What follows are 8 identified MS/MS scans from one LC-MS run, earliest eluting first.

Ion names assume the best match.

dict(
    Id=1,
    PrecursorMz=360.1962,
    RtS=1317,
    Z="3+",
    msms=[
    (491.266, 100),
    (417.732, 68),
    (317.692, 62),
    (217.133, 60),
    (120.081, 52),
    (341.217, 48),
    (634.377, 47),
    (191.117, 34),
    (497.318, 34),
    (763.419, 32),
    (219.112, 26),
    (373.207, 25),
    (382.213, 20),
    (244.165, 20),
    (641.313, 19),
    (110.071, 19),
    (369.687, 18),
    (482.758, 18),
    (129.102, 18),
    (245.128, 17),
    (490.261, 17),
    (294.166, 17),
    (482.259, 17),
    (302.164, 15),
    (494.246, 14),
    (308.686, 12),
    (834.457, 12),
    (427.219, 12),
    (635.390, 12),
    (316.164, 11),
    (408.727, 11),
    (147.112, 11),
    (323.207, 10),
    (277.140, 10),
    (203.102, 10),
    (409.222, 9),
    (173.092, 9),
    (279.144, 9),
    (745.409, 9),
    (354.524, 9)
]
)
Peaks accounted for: 147.112 -> y1, 244.165 -> y2, 341.217 -> y3, 497.318 -> y4, 634.377 -> y5, 317.692 -> y5²⁺, 763.419 -> y6, 382.213 -> y6²⁺, 834.457 -> y7, 417.732 -> y7²⁺, 491.266 -> y8²⁺, 245.128 -> b2, 316.164 -> b3, 369.687 -> b6²⁺, 129.102 -> y1-H2O, 323.207 -> y3-H2O, 745.409 -> y6-H2O, 373.207 -> y6-H2O²⁺, 408.727 -> y7-H2O²⁺, 409.222 -> y7-NH3²⁺, 482.259 -> y8-H2O²⁺, 217.133 -> a2, 354.524 -> prec-NH3³⁺, 191.117 -> internal FA-CO, 219.112 -> internal FA, 294.166 -> internal HR, 494.246 -> internal AEHR, 110.071 -> Imm-H, 120.081 -> Imm-F, 482.758 -> y8-H2O²⁺ 13C
Ranked matches:
1. PFAEHRPPK (firm)
Mass error: -4.8 ppm; Share of listed intensity explained: 87%; Cleavages seen: 8 of 8

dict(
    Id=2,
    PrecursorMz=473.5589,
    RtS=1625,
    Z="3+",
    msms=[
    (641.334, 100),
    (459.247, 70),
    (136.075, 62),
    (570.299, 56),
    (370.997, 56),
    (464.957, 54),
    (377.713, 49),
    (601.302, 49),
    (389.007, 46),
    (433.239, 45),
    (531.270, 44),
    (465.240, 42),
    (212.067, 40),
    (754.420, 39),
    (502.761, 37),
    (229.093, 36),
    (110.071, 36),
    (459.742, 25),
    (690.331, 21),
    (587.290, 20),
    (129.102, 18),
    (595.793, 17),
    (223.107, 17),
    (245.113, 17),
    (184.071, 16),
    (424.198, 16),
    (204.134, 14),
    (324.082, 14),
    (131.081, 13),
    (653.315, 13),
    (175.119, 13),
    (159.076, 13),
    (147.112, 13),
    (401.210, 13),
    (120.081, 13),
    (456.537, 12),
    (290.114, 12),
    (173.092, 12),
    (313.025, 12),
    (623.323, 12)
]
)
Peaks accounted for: 147.112 -> y1, 204.134 -> y2, 433.239 -> y4, 570.299 -> y5, 641.334 -> y6, 754.420 -> y7, 377.713 -> y7²⁺, 459.247 -> y8²⁺, 502.761 -> y9²⁺, 531.270 -> y10²⁺, 595.793 -> y11²⁺, 229.093 -> b2, 129.102 -> y1-H2O, 623.323 -> y6-H2O, 212.067 -> b2-NH3, 110.071 -> Imm-H, 136.075 -> Imm-Y
Ranked matches:
1. NNEGSYLAHTQGK (firm)
Mass error: -2.6 ppm; Share of listed intensity explained: 57%; Cleavages seen: 10 of 12

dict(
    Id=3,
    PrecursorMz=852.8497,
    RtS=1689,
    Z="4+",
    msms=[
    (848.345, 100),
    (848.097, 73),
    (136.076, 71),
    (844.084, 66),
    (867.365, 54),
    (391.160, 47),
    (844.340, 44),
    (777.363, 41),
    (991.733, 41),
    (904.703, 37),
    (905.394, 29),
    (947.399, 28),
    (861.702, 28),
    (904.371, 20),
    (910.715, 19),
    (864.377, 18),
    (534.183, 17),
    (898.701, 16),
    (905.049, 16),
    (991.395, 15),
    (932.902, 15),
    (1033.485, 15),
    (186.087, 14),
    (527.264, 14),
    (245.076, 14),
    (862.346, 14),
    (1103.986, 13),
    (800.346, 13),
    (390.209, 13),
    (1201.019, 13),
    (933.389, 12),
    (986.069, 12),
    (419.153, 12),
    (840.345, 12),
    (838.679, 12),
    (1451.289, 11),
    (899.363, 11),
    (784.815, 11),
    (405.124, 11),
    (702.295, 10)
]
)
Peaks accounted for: 390.209 -> y3, 527.264 -> y4, 777.363 -> y6, 1033.485 -> y8, 864.377 -> y14²⁺, 932.902 -> y15²⁺, 800.346 -> y19³⁺, 867.365 -> y21³⁺, 991.395 -> y24³⁺, 186.087 -> b2, 419.153 -> b4-NH3, 534.183 -> b5-NH3, 848.097 -> prec-H2O⁴⁺, 848.345 -> prec-NH3⁴⁺, 245.076 -> internal DE, 136.076 -> Imm-Y, 991.733 -> y24³⁺ 13C
Ranked matches:
1. QGSYDEQSNYDQQHDSYSQNQQSYHSQR as its M+1 isotope (good)
Share of listed intensity explained: 52%; Cleavages seen: 10 of 27

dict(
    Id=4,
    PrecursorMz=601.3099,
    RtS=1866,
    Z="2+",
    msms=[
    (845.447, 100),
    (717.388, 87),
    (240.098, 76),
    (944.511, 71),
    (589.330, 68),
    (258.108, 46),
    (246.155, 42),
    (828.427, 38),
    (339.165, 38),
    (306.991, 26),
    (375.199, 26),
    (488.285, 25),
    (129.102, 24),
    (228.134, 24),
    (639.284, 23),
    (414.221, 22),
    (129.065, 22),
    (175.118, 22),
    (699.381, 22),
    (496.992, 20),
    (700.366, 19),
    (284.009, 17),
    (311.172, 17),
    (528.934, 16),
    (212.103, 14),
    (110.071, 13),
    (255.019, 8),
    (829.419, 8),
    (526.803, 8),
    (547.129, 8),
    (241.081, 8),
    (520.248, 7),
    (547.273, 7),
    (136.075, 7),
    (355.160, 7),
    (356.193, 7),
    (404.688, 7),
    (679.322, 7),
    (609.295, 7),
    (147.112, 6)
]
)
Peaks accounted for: 175.118 -> y1, 246.155 -> y2, 375.199 -> y3, 488.285 -> y4, 589.330 -> y5, 717.388 -> y6, 845.447 -> y7, 944.511 -> y8, 258.108 -> b2, 699.381 -> y6-H2O, 700.366 -> y6-NH3, 828.427 -> y7-NH3, 414.221 -> y7-H2O²⁺, 240.098 -> b2-H2O, 241.081 -> b2-NH3, 339.165 -> b3-H2O, 228.134 -> internal QV, 356.193 -> internal QVQ
Ranked matches:
1. Q[Deamidated]QVQQTLEAR (good)
2. QQ[Deamidated]VQQTLEAR (speculative)
Mass error: -3.8 ppm; Share of listed intensity explained: 72%; Cleavages seen: 8 of 9

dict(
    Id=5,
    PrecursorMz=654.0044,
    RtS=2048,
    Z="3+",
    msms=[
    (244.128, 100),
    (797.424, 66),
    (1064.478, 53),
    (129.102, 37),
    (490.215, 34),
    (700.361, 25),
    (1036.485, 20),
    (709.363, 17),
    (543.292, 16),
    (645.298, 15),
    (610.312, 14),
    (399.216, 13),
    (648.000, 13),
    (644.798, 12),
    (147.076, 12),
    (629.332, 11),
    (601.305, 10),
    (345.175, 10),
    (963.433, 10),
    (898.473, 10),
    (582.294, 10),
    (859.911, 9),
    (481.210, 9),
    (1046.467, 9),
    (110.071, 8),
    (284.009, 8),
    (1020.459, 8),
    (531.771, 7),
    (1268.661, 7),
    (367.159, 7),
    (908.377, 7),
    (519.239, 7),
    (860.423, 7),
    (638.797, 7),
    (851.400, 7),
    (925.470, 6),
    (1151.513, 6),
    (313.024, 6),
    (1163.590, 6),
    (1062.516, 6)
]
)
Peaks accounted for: 629.332 -> y7, 797.424 -> y9, 399.216 -> y9²⁺, 898.473 -> y10, 610.312 -> y13²⁺, 709.363 -> y15²⁺, 859.911 -> y17²⁺, 543.292 -> b4, 925.470 -> b8, 531.771 -> b9²⁺, 1163.590 -> b10, 582.294 -> b10²⁺, 601.305 -> y13-H2O²⁺, 851.400 -> y17-NH3²⁺, 648.000 -> prec-H2O³⁺, 244.128 -> internal AAT, 110.071 -> Imm-H
Ranked matches:
1. KIWDPTPSHTPAGAATPGR (good)
Mass error: -2.5 ppm; Share of listed intensity explained: 50%; Cleavages seen: 7 of 18

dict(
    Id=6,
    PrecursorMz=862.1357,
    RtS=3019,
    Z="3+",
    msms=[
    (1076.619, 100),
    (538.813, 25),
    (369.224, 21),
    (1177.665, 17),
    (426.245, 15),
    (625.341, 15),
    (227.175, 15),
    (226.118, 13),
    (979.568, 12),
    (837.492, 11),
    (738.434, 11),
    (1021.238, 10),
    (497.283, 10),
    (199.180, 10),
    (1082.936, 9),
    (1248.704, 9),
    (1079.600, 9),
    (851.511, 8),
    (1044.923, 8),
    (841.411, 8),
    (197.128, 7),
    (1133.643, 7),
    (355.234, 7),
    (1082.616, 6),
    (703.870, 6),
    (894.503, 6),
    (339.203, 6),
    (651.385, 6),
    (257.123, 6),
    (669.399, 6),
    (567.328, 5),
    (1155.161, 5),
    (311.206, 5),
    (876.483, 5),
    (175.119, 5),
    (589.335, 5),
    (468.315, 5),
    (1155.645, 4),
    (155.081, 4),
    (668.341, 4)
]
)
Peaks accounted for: 175.119 -> y1, 369.224 -> y3, 426.245 -> y4, 497.283 -> y5, 625.341 -> y6, 851.511 -> y8, 979.568 -> y10, 1076.619 -> y11, 538.813 -> y11²⁺, 1177.665 -> y12, 589.335 -> y12²⁺, 1248.704 -> y13, 227.175 -> b2, 468.315 -> b5, 894.503 -> b11, 651.385 -> b8-H2O, 199.180 -> a2, 155.081 -> internal GP, 226.118 -> internal PGA, 257.123 -> internal QQ, 339.203 -> internal PGAL, 355.234 -> internal LLQ
Ranked matches:
1. LLLGAGSGPGAGQQQATPGALLQAGPPR as its M+1 isotope (good)
Share of listed intensity explained: 71%; Cleavages seen: 13 of 27

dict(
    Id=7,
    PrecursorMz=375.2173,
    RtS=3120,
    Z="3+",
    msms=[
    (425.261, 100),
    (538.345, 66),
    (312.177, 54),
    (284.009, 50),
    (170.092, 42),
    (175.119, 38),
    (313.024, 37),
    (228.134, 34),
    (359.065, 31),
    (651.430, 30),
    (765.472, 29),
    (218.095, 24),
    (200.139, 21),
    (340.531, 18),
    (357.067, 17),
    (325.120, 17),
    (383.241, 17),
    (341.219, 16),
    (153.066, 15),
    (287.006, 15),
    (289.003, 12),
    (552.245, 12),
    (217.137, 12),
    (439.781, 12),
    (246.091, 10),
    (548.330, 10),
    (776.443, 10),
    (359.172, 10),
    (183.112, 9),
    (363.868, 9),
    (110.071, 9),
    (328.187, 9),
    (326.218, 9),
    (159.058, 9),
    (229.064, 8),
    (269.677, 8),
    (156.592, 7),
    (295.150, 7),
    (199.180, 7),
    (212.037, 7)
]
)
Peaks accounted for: 175.119 -> y1, 312.177 -> y2, 156.592 -> y2²⁺, 425.261 -> y3, 538.345 -> y4, 269.677 -> y4²⁺, 651.430 -> y5, 326.218 -> y5²⁺, 765.472 -> y6, 383.241 -> y6²⁺, 439.781 -> y7²⁺, 246.091 -> b2, 359.172 -> b3, 295.150 -> y2-NH3, 229.064 -> b2-NH3, 218.095 -> a2, 200.139 -> internal LN-CO, 228.134 -> internal LN, 341.219 -> internal LNL, 110.071 -> Imm-H
Ranked matches:
1. NMLNLLIHR (firm)
Mass error: -2.8 ppm; Share of listed intensity explained: 59%; Cleavages seen: 7 of 8

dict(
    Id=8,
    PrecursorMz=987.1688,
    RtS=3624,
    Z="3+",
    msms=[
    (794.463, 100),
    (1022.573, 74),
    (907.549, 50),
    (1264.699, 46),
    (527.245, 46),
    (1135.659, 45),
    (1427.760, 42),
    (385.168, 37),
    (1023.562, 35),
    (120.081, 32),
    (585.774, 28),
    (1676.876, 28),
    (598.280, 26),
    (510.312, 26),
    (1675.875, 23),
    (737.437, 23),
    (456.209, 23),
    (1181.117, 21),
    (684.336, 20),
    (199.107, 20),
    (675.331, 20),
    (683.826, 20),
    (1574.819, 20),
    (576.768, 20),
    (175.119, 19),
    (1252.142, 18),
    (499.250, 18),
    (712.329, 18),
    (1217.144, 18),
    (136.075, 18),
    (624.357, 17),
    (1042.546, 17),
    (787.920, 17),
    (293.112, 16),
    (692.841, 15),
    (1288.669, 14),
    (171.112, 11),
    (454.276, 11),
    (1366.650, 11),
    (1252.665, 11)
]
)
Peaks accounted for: 175.119 -> y1, 510.312 -> y4, 624.357 -> y5, 737.437 -> y6, 794.463 -> y7, 907.549 -> y8, 454.276 -> y8²⁺, 1022.573 -> y9, 1135.659 -> y10, 1264.699 -> y11, 1427.760 -> y12, 1574.819 -> y13, 787.920 -> y13²⁺, 1675.875 -> y14, 1181.117 -> y20²⁺, 1252.142 -> y22²⁺, 199.107 -> b2, 385.168 -> b4, 456.209 -> b5, 527.245 -> b6, 598.280 -> b7, 712.329 -> b8, 1366.650 -> b14-H2O, 171.112 -> a2, 499.250 -> a6, 293.112 -> internal YE, 120.081 -> Imm-F, 136.075 -> Imm-Y, 1676.876 -> y14 13C
Ranked matches:
1. PTGEAAANTQQTLTFYELDLGLNHVVR as its M+1 isotope (good)
Share of listed intensity explained: 80%; Cleavages seen: 18 of 26

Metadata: The sample is from Homo sapiens. Fragmentation | HCD.